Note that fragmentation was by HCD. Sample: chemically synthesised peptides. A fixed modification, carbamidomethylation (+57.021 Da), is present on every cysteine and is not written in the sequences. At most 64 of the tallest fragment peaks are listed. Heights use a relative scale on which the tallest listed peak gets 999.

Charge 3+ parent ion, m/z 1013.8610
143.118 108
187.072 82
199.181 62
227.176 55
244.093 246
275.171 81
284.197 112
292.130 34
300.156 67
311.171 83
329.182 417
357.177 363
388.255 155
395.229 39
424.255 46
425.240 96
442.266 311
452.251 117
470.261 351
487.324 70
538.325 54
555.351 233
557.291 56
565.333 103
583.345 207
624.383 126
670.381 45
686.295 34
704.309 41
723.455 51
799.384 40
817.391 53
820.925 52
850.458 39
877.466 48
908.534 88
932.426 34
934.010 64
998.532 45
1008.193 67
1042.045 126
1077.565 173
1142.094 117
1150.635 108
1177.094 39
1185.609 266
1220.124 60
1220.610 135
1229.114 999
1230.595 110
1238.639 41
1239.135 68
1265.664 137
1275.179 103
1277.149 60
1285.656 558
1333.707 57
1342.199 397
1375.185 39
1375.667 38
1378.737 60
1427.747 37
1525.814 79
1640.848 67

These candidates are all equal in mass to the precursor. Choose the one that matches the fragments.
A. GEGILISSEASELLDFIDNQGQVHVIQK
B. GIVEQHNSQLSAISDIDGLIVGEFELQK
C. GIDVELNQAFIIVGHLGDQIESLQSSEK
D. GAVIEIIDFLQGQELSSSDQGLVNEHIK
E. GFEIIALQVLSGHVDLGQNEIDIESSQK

Final answer: A, GEGILISSEASELLDFIDNQGQVHVIQK. For the b and y ions, the match counts are 28 for A, 2 for B, 0 for C, 4 for D and 1 for E.

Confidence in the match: 0.99
Interpreted peaks: b2 (187.072) | int IL-CO (199.181) | int IL (227.176) | b3 (244.093) | y2 (275.171) | int GIL (284.197) | int EGI (300.156) | a4 (329.182) | b4 (357.177) | y3 (388.255) | a5 (442.266) | b5-H2O (452.251) | b5 (470.261) | y4 (487.324) | a6 (555.351) | b6-H2O (565.333) | b6 (583.345) | y5 (624.383) | b7 (670.381) | y6 (723.455) | y14^2+ (820.925) | y15^2+ (877.466) | y8 (908.534) | y16^2+ (934.010) | y17^2+ (998.532) | p-NH3^3+ (1008.193) | y18^2+ (1042.045) | y19^2+ (1077.565) | y20^2+ (1142.094) | y10 (1150.635) | y21-NH3^2+ (1177.094) | y21^2+ (1185.609) | y22-H2O^2+ (1220.124) | y22-NH3^2+ (1220.610) | y22^2+ (1229.114) | y11 (1265.664) | y23^2+ (1285.656) | y24^2+ (1342.199) | y12 (1378.737) | y13 (1525.814) | y14 (1640.848)